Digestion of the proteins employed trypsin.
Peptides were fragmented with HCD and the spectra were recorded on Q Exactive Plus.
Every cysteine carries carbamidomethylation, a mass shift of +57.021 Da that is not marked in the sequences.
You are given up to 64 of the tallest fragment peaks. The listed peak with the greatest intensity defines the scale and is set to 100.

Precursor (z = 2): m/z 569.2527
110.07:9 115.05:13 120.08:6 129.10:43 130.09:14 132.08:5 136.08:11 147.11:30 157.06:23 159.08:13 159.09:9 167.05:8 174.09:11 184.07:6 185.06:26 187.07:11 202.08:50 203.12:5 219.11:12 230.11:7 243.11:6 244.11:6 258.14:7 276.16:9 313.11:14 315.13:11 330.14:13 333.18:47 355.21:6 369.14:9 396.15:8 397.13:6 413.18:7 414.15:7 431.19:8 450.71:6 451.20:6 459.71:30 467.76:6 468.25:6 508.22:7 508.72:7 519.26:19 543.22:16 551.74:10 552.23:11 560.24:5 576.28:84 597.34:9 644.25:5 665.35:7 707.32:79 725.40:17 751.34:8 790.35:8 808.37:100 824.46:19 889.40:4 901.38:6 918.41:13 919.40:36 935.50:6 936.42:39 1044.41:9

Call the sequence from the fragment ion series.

The precursor appears at m/z 569.2527 with charge 2+; its neutral mass is 1136.491 Da.

y series, C-terminal residue first, counted from water plus a proton (19.018):
y1 147.11: +128.09 = K
y2 276.16: +129.05 = E
y3 333.18: +57.02 = G
y4 519.26: +186.08 = W
y5 576.28: +57.02 = G
y6 707.32: +131.04 = M
y7 808.37: +101.05 = T
y8 936.42: +128.05 = Q
The last y ion falls 201.08 short of MH+, which corresponds to tentatively N + S, order unknown

The b ions, taken from the N-terminus, build up from a proton (1.007):
b2 202.08: +201.07 = tentatively N + S, order unknown
b3 330.14: +128.06 = Q
b4 431.19: +101.05 = T

Combined: {201.07}QTMGWGEK. These steps give only the mass of each gap.

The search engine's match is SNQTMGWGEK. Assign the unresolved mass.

Gap 201.07 -> SN (201.075)
Whole peptide: calculated 1136.492 Da, measured 1136.491.

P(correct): 99%
What each peak is: 147.11 [y(1) +K] | 276.16 [y(2) +E] | 333.18 [y(3) +G] | 519.26 [y(4) +W] | 576.28 [y(5) +G] | 707.32 [y(6) +M] | 808.37 [y(7) +T] | 936.42 [y(8) +Q] | 202.08 [b(2) +SN] | 330.14 [b(3) +Q] | 431.19 [b(4) +T] | 129.10 [y(1)-H2O] | 130.09 [y(1)-NH3] | 258.14 [y(2)-H2O] | 790.35 [y(7)-H2O] | 918.41 [y(8)-H2O] | 919.40 [y(8)-NH3] | 459.71 [y(8)-H2O++] | 184.07 [b(2)-H2O] | 185.06 [b(2)-NH3] | 313.11 [b(3)-NH3] | 413.18 [b(4)-H2O] | 174.09 [a(2)] | 560.24 [precursor-H2O++] | 159.08 [int. GE-CO] | 187.07 [int. GE] | 230.11 [int. QT] | 243.11 [int. NQ] | 244.11 [int. GW] | 159.09 [immonium W]